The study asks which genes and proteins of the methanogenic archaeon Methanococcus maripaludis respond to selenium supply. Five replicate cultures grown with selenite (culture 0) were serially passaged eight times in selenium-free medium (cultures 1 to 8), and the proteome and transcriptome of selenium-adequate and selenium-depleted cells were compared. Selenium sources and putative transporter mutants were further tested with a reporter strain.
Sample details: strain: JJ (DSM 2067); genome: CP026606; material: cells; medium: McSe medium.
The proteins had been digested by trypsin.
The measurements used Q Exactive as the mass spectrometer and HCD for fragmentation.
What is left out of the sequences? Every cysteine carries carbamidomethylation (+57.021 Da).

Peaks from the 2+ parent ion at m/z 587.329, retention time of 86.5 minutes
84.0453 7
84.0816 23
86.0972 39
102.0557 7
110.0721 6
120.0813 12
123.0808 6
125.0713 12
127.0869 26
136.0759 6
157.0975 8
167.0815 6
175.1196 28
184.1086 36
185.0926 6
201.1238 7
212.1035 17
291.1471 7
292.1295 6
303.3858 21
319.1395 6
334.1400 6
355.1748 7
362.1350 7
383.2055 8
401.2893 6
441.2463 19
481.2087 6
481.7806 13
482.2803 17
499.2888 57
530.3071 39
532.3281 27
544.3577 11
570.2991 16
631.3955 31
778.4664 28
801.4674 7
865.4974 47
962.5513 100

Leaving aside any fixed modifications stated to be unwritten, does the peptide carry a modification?
No, none to report.

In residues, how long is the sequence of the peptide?
10 residues long.

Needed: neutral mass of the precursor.
From (m/z − 1.00728) × 2 we get 1172.643 Da.

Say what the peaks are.
m/z 175.1196: y1 +R
m/z 401.2893: y3 +LL
m/z 532.3281: y4 +M
m/z 631.3955: y5 +V
m/z 778.4664: y6 +F
m/z 865.4974: y7 +S
m/z 962.5513: y8 +P
m/z 481.7806: y8++
m/z 530.3071: y9++ +P
m/z 212.1035: b2 +NP
m/z 291.1471: b3-H2O
m/z 292.1295: b3-NH3
m/z 184.1086: a2
m/z 157.0975: int PS-CO
m/z 167.0815: int PS-H2O
m/z 185.0926: int PS
m/z 86.0972: immonium L/I
m/z 120.0813: immonium F

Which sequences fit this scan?
NPPSFVMLLR
Confidence: 0.99
Close rivals: none found

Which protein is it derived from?
Archaeal Rqc2 homolog aRqcH (rqcH, A0A8T4H058), residues 75 to 84.